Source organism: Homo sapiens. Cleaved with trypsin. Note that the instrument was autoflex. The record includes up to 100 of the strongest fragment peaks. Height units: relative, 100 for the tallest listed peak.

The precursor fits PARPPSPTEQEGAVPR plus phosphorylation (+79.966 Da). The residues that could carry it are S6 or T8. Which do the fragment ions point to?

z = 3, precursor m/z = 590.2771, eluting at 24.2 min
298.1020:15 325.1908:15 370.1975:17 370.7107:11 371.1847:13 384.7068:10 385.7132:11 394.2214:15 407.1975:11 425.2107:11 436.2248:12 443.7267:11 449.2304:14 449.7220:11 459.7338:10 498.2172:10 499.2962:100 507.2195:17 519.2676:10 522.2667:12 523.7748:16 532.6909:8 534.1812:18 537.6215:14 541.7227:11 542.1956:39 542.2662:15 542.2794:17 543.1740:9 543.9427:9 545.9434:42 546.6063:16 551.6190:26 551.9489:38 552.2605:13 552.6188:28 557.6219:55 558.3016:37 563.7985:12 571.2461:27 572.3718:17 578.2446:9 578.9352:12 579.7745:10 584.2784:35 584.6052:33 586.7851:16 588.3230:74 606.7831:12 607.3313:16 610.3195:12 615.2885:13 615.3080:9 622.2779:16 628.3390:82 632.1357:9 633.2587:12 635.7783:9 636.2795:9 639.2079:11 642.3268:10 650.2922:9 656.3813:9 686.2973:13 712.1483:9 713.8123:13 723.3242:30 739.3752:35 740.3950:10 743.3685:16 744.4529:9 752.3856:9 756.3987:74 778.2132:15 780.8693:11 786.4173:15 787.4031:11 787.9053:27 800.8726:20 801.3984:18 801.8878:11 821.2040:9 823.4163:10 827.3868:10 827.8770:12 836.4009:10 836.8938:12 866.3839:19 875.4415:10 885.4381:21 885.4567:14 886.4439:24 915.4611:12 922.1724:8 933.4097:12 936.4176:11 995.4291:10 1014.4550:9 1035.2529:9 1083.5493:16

Site assignment: S6 (PARPPS(+79.97)PTEQEGAVPR). The observation of y_10^2 at 542.2794, b_6 at 686.2973 and y_10 at 1083.5493 is consistent with S6 and inconsistent with T8.

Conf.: 99%
Annotation:
- 370.1975: y_7-17^2
- 498.2172: b_9-18^2
- 499.2962: y_5
- 507.2195: b_9^2
- 522.2667: b_10-98^2
- 542.2794: y_10^2
- 557.6219: precursor-98^3
- 571.2461: b_10^2
- 584.2784: precursor-18^3
- 584.6052: precursor-17^3
- 586.7851: b_11-98^2
- 588.3230: b_6-98
- 610.3195: y_6-18
- 615.3080: b_12-98^2
- 628.3390: y_6
- 635.7783: b_11^2
- 636.2795: b_11^2 isotope
- 686.2973: b_6
- 713.8123: y_13-18^2
- 739.3752: y_7-17
- 756.3987: y_7
- 786.4173: b_8-98
- 787.4031: y_15-98^2
- 800.8726: y_14^2
- 827.3868: y_15-18^2
- 827.8770: y_15-17^2
- 836.4009: y_15^2
- 866.3839: b_8-18
- 885.4381: y_8
- 886.4439: y_8 isotope
- 915.4611: b_9-98
- 995.4291: b_9-18
- 1083.5493: y_10